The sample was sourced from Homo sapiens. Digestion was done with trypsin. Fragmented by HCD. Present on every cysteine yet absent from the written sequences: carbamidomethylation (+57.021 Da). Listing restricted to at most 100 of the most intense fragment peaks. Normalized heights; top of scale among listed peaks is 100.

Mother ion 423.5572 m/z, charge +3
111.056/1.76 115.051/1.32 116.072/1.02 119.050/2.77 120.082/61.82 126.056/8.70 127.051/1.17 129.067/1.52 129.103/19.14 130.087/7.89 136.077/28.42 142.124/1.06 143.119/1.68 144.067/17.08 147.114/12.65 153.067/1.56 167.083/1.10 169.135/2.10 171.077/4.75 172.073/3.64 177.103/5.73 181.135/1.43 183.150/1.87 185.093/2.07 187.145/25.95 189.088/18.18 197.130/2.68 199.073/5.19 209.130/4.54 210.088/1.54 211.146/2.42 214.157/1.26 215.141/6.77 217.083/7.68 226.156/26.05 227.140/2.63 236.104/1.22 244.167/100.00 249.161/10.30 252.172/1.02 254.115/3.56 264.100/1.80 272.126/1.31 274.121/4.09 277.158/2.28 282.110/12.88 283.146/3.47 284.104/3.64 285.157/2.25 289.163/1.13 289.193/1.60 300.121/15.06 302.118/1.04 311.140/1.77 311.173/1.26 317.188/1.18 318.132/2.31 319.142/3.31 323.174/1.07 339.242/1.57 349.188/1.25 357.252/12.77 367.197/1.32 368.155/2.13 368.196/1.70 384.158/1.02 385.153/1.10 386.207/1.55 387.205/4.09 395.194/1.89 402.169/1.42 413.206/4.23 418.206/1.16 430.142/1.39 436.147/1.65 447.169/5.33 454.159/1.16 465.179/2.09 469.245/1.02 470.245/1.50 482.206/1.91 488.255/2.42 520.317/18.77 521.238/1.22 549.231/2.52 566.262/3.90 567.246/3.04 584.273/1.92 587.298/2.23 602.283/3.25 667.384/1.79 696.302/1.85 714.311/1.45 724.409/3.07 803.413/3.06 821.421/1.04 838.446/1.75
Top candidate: DTTLNGFYIPK
Reliability: 0.99
Modifications: none
Molecular formula: C59H89N13O18
Calculated mass: 1267.6449 Da
Matched intensity: 74%
Backbone bonds with an ion: 9 of 10
Taxon: Homo sapiens
Order taken from the database: D1-T2
Ions assigned: 147.114 is y1 | 244.167 is y2 | 357.252 is y3 | 520.317 is y4 | 667.384 is y5 | 724.409 is y6 | 838.446 is y7 | 217.083 is b2 | 318.132 is b3 | 602.283 is b6 | 129.103 is y1-H2O | 130.087 is y1-NH3 | 226.156 is y2-H2O | 227.140 is y2-NH3 | 339.242 is y3-H2O | 821.421 is y7-NH3 | 199.073 is b2-H2O | 300.121 is b3-H2O | 413.206 is b4-H2O | 584.273 is b6-H2O | 189.088 is a2 | 172.073 is int NG | 183.150 is int IP-CO | 187.145 is int TL-CO | 197.130 is int TL-H2O | 211.146 is int IP | 215.141 is int TL | 249.161 is int YI-CO | 277.158 is int YI | 283.146 is int FY-CO | 285.157 is int LNG | 311.140 is int FY | 319.142 is int NGF | 386.207 is int TLNG | 482.206 is int NGFY | 120.082 is imm. F | 136.077 is imm. Y